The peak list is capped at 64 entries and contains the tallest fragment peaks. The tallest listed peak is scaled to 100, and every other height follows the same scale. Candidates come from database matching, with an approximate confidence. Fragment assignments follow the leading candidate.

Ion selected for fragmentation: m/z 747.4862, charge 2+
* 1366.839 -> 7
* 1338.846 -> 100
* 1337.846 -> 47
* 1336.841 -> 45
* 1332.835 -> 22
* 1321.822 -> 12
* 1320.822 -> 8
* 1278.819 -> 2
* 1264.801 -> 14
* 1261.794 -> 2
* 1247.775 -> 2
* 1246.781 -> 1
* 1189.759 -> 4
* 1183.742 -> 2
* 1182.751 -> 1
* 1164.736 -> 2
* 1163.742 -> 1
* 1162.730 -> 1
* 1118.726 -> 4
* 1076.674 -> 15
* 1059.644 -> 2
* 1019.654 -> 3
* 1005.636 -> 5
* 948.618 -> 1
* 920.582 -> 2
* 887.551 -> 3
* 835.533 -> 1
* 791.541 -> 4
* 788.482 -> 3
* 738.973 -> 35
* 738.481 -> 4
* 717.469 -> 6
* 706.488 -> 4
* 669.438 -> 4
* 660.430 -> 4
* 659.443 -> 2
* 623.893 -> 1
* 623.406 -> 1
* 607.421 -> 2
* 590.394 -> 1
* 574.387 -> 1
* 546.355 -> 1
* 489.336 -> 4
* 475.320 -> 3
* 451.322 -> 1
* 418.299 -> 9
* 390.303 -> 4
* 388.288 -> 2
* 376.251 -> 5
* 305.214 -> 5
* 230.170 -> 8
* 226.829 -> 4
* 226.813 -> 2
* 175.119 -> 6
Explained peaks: y1 +R at 175.119, y2 +K[TMTpro] at 607.421, y3 +V at 706.488, y4 +E at 835.533, y5 +L at 948.618, y6 +G at 1005.636, y7 +A at 1076.674, b1 +[TMTpro]-I at 418.299, b2 +A at 489.336, b3 +G at 546.355, b4 +L at 659.443, b5 +E at 788.482, b6 +V at 887.551, b7^2 +K[TMTpro] at 660.430, y2-NH3 at 590.394, y7-NH3 at 1059.644, a1 at 390.303, precursor-H2O^2 at 738.481, precursor-NH3^2 at 738.973, cleaved tag at 305.214
Sequence: [TMTpro]-IAGLEVK[TMTpro]R (firm, 99%)
Modified residues: a TMTpro tag on the N-terminus and a TMTpro tag on K7
Theoretical neutral mass: 1492.9586 Da
Precursor mass error: -0.5 ppm
Cleavages seen: 7 of 7
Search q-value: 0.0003
Observed mass: 1492.958 Da
Order taken from the database: none

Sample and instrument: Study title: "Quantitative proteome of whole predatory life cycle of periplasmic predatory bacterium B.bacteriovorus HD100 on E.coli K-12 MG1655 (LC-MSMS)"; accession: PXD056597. Source organism: Bdellovibrio bacteriovorus HD100. Sample details: strain: HD100 and K-12 MG1655; material: cell pellet; genotype: wild type; medium: Ca/HEPES buffer. The peptides result from digestion with trypsin. Measured on Orbitrap Fusion Lumos.